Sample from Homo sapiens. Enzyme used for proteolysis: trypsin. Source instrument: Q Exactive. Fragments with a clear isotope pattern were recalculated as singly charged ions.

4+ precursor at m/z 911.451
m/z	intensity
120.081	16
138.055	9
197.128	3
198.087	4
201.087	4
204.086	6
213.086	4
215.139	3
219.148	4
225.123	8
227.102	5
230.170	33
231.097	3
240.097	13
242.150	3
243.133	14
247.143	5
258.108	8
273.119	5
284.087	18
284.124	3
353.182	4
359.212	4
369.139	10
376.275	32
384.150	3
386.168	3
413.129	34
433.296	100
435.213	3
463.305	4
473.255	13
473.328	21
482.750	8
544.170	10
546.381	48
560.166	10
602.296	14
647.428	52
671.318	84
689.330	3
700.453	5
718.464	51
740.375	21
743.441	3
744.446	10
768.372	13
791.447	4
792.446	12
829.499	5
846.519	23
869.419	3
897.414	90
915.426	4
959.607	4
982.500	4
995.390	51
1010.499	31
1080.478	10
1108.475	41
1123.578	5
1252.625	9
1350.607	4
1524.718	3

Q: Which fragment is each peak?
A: [(376.275, "y1 +K[+229.1629]"), (433.296, "y2 +G"), (546.381, "y3 +L"), (647.428, "y4 +T"), (718.464, "y5 +A"), (846.519, "y6 +Q"), (959.607, "y7 +L"), (359.212, "b1 +[+229.1629]-E"), (473.255, "b2 +N"), (602.296, "b3 +E"), (995.390, "b6 +S[+79.9663]PE"), (1108.475, "b7 +I"), (1350.607, "b9 +LE"), (700.453, "y5-H2O"), (829.499, "y6-NH3"), (671.318, "b4-H3PO4"), (768.372, "b5-H3PO4"), (897.414, "b6-H3PO4"), (1010.499, "b7-H3PO4"), (1123.578, "b8-H3PO4"), (1252.625, "b9-H3PO4"), (1080.478, "a7"), (197.128, "internal TL-H2O"), (201.087, "internal AE"), (213.086, "internal ET-H2O"), (215.139, "internal TL"), (219.148, "internal FV-CO"), (225.123, "internal EI-H2O"), (227.102, "internal PE"), (231.097, "internal ET"), (240.097, "internal EQ-H2O"), (242.150, "internal QL"), (243.133, "internal EI"), (247.143, "internal FV"), (258.108, "internal EQ"), (273.119, "internal GSQ"), (386.168, "internal EQQ"), (120.081, "imm(F)"), (230.170, "whole tag")]

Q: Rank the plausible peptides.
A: [+229.1629]-ENES[+79.9663]PEILEGSQFVETAEEQQLQATLGK[+229.1629], 0.99

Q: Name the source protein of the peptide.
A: Glutamate-rich protein 5 (ERICH5, Q6P6B1), residues 224 to 251.

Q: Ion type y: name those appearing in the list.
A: y1, y2, y3, y4, y5, y6 and y7.